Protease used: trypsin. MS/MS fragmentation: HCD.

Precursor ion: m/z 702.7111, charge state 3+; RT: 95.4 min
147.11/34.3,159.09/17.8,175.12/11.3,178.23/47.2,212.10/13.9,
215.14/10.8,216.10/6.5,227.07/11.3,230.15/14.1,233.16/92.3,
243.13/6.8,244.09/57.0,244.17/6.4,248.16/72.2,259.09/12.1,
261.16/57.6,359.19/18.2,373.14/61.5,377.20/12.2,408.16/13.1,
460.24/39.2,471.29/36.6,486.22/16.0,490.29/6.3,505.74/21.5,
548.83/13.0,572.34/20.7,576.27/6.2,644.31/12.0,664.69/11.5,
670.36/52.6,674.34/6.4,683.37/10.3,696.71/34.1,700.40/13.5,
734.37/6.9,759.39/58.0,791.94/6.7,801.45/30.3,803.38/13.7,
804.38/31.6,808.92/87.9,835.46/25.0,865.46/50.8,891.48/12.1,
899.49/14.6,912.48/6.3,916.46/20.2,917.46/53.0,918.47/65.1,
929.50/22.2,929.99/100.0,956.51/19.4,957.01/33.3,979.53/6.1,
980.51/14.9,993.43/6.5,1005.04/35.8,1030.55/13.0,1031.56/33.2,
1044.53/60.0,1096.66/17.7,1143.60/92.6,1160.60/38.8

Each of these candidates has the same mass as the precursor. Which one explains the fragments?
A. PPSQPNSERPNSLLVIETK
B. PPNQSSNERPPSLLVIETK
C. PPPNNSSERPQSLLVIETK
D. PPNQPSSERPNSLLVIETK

B, which is PPNQSSNERPPSLLVIETK. Number of matched b and y ions: 11 for A, 17 for B, 11 for C and 13 for D.

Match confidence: high, 99%
Peak identities: 929.99 = b17++ | 808.92 = b15++ | 248.16 = y2 | 759.39 = b14++ | 670.36 = y18+++ | 865.46 = b16++ | 1005.04 = y18++ | 147.11 = y1 | 696.71 = parent-H2O+++ | 957.01 = y17++ 13C | 835.46 = y15++ | 505.74 = b9++ | 956.51 = y17++ | 359.19 = y3-H2O | 1096.66 = y10 | 980.51 = b18++ | 899.49 = y16++ | 230.15 = y2-H2O | 548.83 = y10++ | 377.20 = y3 | 791.94 = y14++ | 993.43 = b9-NH3 | 490.29 = y4